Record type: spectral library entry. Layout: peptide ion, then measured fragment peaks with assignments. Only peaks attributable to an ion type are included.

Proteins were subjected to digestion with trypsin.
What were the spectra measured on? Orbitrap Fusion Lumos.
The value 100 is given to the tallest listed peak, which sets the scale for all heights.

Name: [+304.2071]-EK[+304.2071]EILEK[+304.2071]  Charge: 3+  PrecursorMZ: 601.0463
1) 305.214[49] (whole tag)
2) 451.319[100] (y1)
3) 498.304[70] (b3^2+)
4) 554.846[80] (b4^2+)
5) 562.355[10] (y2-H2O)
6) 580.362[67] (y2)
7) 611.391[30] (b5^2+)
8) 675.908[33] (b6^2+)
9) 693.446[45] (y3)
10) 806.540[20] (y4)
11) 995.608[12] (b3)
12) 1108.694[18] (b4)
13) 1221.783[15] (b5)
14) 1350.820[9] (b6)
Reliability: good

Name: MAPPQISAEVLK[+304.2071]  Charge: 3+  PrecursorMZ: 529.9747
1) 175.089[5] (a2)
2) 203.085[5] (b2)
3) 282.706[5] (y2^2+)
4) 305.214[8] (whole tag)
5) 323.171[15] (internal PPQ)
6) 339.202[4] (internal PQI)
7) 436.255[22] (internal PPQI)
8) 451.319[100] (y1)
9) 523.287[12] (internal PPQIS)
10) 525.246[6] (b5)
11) 564.404[55] (y2)
12) 594.321[8] (internal PPQISA)
13) 638.331[6] (b6)
14) 663.472[13] (y3)
15) 693.420[6] (y10^2+)
16) 725.360[4] (b7)
17) 792.511[6] (y4)
18) 925.445[7] (b9)
Reliability: firm